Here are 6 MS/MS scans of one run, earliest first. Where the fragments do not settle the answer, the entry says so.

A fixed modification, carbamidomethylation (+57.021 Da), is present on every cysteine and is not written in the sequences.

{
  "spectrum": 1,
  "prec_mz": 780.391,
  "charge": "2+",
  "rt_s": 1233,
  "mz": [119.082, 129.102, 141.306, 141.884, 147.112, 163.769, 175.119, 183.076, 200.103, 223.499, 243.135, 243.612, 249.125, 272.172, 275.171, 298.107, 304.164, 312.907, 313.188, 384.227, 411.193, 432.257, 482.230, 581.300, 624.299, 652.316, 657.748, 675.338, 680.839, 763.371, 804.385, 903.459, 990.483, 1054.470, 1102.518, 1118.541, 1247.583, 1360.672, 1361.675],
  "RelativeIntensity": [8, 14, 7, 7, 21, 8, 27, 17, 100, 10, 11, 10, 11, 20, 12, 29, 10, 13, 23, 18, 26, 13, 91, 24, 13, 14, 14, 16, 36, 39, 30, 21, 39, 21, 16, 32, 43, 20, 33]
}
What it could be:
1. AQLEQSVEENKER	99%
Modified residues: none | Chemical formula: C63H106N20O26
Peak assignments:
175.119,y1
183.076,b2-NH3
200.103,b2
243.135,int LE
304.164,y2
313.188,b3
432.257,y3
624.299,y10^2
675.338,y5
680.839,y11^2
804.385,y6
903.459,y7
990.483,y8
1118.541,y9
1247.583,y10
1360.672,y11

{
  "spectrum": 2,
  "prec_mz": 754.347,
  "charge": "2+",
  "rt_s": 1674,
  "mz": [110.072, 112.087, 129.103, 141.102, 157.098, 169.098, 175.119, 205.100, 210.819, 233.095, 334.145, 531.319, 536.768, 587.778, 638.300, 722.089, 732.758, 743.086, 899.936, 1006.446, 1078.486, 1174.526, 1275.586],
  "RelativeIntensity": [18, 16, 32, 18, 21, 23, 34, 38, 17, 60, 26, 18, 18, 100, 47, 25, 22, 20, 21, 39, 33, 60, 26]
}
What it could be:
1. TMTPAGGSGGGLSDSGR	90%
Modified residues: none | Chemical formula: C58H98N20O25S
Peak assignments:
112.087,imm R-NH3
141.102,int PA-CO
169.098,int PA
175.119,y1
205.100,a2
233.095,b2
334.145,b3
587.778,y14^2
638.300,y15^2
1006.446,y12
1174.526,y14
1275.586,y15

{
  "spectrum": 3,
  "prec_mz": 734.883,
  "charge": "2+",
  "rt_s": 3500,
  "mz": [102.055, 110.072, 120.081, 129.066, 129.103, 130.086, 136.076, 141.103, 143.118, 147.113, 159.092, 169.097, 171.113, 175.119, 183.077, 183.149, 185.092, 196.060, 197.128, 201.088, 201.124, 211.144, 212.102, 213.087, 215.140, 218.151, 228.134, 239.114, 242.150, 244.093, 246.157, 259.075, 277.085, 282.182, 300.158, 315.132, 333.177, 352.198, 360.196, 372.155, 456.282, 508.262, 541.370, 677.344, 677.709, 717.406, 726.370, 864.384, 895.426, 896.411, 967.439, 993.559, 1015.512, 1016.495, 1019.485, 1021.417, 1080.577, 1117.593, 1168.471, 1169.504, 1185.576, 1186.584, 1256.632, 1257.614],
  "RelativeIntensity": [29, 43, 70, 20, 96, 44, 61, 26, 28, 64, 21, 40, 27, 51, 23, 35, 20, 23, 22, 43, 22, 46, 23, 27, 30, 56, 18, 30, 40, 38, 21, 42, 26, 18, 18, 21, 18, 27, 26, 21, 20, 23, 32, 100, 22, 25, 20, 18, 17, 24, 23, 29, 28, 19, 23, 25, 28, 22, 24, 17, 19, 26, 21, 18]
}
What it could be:
1. (pyro)-QMLTASHTLAVDAK	90%
Modified residues: cyclisation to pyroglutamate on the N-terminus | Chemical formula: C63H105N17O21S
Peak assignments:
110.072,imm H
129.103,y1-H2O
130.086,y1-NH3
147.113,y1
201.124,y2-NH3
218.151,y2
333.177,y3
717.406,y7
726.370,p-NH3^2
1019.485,b10-H2O

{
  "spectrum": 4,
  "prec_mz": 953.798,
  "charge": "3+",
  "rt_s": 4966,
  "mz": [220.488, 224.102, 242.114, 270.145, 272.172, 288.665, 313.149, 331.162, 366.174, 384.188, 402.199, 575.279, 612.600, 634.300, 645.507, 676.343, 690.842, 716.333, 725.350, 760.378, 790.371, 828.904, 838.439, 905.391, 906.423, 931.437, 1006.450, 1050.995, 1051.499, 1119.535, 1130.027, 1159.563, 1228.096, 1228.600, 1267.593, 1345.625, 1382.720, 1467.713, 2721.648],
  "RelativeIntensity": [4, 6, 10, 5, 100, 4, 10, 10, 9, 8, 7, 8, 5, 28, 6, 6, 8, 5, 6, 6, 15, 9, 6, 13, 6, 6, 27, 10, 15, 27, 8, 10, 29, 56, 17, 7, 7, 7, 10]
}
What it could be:
1. NPVVHEFESVELSCIITDSQTSDPR	90%
Modified residues: only the fixed ones | Chemical formula: C121H191N33O45S
Peak assignments:
272.172,y2
575.279,y5
634.300,b11^2
676.343,b6
690.842,b12^2
725.350,b13-H2O^2
790.371,y7
905.391,y8
1006.450,y9
1119.535,y10
1228.096,b22-H2O^2
1228.600,b22-H2O^2 isotope
1267.593,b11
1467.713,b13

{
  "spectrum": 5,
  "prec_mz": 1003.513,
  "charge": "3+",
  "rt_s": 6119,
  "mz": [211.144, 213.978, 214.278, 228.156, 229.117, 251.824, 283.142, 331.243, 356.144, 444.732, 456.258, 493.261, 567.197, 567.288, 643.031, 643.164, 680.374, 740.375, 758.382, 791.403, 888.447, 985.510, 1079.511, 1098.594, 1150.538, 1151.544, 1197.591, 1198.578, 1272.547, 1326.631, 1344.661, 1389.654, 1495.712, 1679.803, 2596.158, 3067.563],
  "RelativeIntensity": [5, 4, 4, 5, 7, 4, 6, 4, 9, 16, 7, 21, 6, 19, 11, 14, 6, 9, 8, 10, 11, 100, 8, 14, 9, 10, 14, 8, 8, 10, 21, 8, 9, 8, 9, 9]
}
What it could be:
1. FPGQNTLPGDGLFPLNNQLPPPSSTFPR	90%
Modified residues: none | Chemical formula: C138H206N36O40
Peak assignments:
211.144,int LP
283.142,int PGQ
444.732,y8^2
493.261,y9^2
567.288,int PLNNQ
680.374,int PLNNQL
740.375,b7-H2O
758.382,b7
791.403,y7
985.510,y9
1098.594,y10
1197.591,b12
1344.661,b13

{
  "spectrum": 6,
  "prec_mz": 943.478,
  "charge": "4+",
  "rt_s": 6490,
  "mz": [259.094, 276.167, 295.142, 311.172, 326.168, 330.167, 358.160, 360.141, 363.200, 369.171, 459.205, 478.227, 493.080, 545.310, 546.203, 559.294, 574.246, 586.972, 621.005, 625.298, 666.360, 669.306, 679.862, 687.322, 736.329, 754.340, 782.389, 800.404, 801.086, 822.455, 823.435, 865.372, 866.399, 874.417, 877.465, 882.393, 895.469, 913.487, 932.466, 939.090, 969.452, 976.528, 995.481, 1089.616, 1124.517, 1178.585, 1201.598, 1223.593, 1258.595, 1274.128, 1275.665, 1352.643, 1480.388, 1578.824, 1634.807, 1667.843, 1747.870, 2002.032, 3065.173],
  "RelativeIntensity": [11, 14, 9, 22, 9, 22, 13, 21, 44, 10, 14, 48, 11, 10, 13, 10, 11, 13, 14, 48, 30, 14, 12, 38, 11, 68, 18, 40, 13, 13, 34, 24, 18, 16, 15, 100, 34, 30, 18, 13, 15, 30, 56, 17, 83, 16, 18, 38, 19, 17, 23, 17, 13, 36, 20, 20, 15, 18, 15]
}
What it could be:
1. LSELEDLLPSRPEVPNVIGETEEVELQEFDSTR with an M+1 precursor	45%
2. LSELEDLLPSRPEVPDVIGETEEVELQEFDSTR	40%
Peak assignments for the leading candidate:
259.094,int EE
276.167,y2
311.172,int VPN
330.167,b3
358.160,int LED
360.141,int ETE
363.200,y3
478.227,y4
625.298,y5
666.360,int PSRPEV
669.306,b6-H2O
687.322,b6
736.329,y6-H2O
754.340,y6
782.389,b7-H2O
800.404,b7
865.372,y7-NH3
882.393,y7
895.469,b16^2
913.487,b8
995.481,y8
1124.517,y9
1223.593,y10
1274.128,b23^2
1352.643,y11
1578.824,b14
1747.870,b31^2

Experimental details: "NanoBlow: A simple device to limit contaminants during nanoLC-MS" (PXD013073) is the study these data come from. Taxonomy: Mus musculus. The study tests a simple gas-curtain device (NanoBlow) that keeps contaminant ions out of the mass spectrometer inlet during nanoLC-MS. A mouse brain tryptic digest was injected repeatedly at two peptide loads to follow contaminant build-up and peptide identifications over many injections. Protease for the digest: trypsin. The instrument in this experiment was Q Exactive; ions were fragmented by HCD.